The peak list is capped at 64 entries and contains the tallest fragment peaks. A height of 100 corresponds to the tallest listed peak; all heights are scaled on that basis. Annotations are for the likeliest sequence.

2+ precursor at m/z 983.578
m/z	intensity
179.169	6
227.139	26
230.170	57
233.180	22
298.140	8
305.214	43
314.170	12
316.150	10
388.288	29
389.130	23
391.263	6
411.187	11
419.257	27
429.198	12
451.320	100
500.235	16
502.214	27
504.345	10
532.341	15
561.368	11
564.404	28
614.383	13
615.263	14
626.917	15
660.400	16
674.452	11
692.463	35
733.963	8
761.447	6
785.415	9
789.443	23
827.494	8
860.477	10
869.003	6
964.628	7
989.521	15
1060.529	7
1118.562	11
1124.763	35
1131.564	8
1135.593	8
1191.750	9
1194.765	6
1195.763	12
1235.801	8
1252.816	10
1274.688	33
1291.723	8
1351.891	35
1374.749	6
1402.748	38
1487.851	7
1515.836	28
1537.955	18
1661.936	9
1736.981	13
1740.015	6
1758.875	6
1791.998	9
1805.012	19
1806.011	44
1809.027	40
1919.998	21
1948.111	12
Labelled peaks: 451.320 -> y1 | 564.404 -> y2 | 692.463 -> y3 | 1124.763 -> y4 | 1252.816 -> y5 | 1351.891 -> y6 | 733.963 -> y7++ | 1537.955 -> y8 | 1740.015 -> y10 | 227.139 -> b2 | 314.170 -> b3 | 429.198 -> b4 | 500.235 -> b5 | 615.263 -> b6 | 1274.688 -> b9 | 1402.748 -> b10 | 1515.836 -> b11 | 674.452 -> y3-H2O | 1235.801 -> y5-NH3 | 411.187 -> b4-H2O | 1374.749 -> a10 | 298.140 -> internal LSD-H2O | 316.150 -> internal LSD | 389.130 -> internal SDAD | 561.368 -> internal QK[+304.2071] | 305.214 -> intact tag
Proposed peptides:
1) [+42.0106]-ALSDADVQK[+304.2071]QIK[+304.2071] 99%
Modifications: acetylation on the N-terminus, a TMTpro tag on K9 and a TMTpro tag on K12; Chemical formula: C74[13C]14H150N18[15N]4O27; Bonds covered: 10 of 11; Species: Mus musculus

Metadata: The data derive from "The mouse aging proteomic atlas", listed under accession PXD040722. The sample was obtained from Mus musculus. Sample conditions: strain: C57BL/6J; genotype: wild type; mixed in run: ages 6, 15, 24 and 30 months. Protease for the digest: trypsin. Data were collected on Orbitrap Fusion Lumos.